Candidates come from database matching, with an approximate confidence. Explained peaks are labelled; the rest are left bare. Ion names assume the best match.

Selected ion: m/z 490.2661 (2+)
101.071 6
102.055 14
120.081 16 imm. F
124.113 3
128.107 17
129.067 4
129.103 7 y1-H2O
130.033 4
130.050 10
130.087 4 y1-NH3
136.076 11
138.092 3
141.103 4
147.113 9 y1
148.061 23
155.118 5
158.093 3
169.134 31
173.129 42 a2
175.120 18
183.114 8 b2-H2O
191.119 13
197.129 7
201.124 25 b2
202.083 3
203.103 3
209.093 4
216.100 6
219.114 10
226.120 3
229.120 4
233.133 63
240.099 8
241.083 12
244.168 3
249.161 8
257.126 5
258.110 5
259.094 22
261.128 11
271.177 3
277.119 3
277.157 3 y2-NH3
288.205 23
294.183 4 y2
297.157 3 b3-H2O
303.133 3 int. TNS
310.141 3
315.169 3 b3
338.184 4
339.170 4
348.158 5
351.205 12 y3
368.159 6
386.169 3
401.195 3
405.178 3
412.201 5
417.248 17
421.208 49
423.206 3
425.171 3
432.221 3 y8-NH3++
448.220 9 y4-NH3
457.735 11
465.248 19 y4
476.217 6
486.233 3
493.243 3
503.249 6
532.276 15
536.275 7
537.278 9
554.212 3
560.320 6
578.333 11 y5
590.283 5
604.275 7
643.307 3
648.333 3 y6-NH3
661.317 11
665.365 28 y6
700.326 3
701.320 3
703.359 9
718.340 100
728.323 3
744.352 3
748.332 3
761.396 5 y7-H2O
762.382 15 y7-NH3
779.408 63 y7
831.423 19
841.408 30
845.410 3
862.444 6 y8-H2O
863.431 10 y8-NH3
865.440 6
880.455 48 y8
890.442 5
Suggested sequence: VTNSLNGFK (99%)
PTMs: none; Molecular formula: C43H70N12O14; Share of listed intensity explained: 32%; Backbone bonds with an ion: 8 of 8; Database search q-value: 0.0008; Residues the ladder does not order: none

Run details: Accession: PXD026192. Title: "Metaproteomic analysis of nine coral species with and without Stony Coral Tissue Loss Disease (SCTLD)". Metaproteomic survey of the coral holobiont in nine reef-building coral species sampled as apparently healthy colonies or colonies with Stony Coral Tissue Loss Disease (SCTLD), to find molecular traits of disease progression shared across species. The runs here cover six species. Conditions of this sample: organism: Diploria labyrinthiformis; material: coral nubbin (tissue with skeleton). The peptides come from proteins digested with trypsin. The instrument used was Orbitrap Fusion Lumos.